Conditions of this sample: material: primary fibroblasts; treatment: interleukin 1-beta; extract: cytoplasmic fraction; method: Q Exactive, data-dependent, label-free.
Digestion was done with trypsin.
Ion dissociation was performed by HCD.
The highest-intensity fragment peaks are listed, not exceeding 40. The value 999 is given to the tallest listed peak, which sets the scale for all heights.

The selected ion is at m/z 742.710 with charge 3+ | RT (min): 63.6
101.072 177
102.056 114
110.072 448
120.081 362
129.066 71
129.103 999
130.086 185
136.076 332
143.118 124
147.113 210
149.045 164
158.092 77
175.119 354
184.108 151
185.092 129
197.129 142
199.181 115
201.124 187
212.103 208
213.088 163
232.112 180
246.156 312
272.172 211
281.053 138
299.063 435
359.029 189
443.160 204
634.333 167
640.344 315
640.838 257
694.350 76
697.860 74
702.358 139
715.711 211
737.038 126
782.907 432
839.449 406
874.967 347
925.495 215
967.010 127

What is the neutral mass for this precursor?
Mass (neutral) 2225.108 Da, computed as (m/z − 1.00728) × 3.

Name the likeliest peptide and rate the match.
1. QTM[+15.9949]TALGIDTARKEAFTEAR	99%

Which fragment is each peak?
175.12 is y1 | 246.16 is y2 | 694.35 is y6 | 640.34 is y11^2+ | 697.86 is y12^2+ | 782.91 is y14^2+ | 839.45 is y15^2+ | 874.97 is y16^2+ | 925.50 is y17^2+ | 158.09 is y1-NH3 | 212.10 is b2-H2O | 213.09 is b2-NH3 | 101.07 is a1 | 737.04 is precursor-NH3^3+ | 102.06 is imm. E | 120.08 is imm. F

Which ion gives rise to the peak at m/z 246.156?
Ion y2 is the peak at m/z 246.156: the last 2 residues (AR), charge 1+.